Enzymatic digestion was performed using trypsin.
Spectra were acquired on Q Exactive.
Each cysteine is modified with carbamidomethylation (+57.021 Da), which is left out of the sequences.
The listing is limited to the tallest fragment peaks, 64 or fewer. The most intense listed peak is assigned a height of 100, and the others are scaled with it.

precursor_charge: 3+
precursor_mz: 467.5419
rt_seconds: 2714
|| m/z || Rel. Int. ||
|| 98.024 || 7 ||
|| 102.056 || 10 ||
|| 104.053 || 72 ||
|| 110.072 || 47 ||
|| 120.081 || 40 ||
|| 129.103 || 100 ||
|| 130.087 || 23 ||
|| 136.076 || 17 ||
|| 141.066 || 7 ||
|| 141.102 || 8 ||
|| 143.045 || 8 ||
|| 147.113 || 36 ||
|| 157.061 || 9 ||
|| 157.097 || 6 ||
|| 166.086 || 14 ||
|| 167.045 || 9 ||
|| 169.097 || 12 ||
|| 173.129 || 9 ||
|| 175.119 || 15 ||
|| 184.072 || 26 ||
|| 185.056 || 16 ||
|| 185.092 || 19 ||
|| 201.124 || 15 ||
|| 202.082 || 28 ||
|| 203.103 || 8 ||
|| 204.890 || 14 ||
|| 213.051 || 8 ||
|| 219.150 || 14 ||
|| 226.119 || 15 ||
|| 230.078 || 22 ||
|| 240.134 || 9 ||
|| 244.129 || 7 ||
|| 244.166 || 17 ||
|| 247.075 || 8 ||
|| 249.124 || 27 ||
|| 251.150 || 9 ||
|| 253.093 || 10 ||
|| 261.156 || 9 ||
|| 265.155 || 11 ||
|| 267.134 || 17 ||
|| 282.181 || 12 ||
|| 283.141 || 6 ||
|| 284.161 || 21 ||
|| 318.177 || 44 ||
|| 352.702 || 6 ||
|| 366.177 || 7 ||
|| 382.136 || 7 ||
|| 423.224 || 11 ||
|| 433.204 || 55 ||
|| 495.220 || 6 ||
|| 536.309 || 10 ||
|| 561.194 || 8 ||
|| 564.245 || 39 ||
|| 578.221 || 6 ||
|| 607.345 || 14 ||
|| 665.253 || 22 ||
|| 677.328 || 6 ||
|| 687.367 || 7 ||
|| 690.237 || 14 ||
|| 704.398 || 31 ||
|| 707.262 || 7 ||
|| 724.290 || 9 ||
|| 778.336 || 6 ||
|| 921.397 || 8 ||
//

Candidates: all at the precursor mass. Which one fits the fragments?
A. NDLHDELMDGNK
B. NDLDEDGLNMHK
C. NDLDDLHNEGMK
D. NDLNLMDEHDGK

A, which is NDLHDELMDGNK.

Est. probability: 0.99
Fragment assignments: {"y1": 147.113, "y2": 261.156, "y3": 318.177, "y4": 433.204, "y5": 564.245, "y6": 677.328, "y8": 921.397, "b2": 230.078, "b6": 724.290, "y1-18": 129.103, "y1-17": 130.087, "y2-17": 244.129, "b2-17": 213.051, "b5-17": 578.221, "b6-17": 707.262, "a2": 202.082, "DLH internal": 366.177, "HDE internal": 382.136, "LHDE internal": 495.220, "imm. E": 102.056, "imm. M": 104.053, "imm. H": 110.072}